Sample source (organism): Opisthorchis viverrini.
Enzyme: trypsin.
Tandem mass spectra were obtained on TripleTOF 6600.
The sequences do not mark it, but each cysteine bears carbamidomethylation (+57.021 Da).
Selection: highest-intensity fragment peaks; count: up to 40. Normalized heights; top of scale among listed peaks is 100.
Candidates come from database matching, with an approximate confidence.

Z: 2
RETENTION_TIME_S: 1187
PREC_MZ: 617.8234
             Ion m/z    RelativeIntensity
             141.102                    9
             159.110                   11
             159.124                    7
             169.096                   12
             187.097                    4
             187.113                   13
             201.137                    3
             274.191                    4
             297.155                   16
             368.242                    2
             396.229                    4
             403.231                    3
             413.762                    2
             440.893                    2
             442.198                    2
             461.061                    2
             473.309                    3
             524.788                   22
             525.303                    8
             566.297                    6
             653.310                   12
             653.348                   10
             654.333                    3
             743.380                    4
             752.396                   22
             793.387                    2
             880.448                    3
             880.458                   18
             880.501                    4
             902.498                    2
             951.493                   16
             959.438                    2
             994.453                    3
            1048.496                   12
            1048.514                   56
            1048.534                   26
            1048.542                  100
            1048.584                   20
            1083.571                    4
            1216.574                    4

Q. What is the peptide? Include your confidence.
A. SVPAQVSYEVR (99%)

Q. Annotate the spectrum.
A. 159.110 (a2), 169.096 (b2-H2O), 274.191 (y2), 297.155 (internal PAQ), 403.231 (y3), 566.297 (y4), 752.396 (y6), 880.448 (y7), 951.493 (y8), 1048.542 (y9)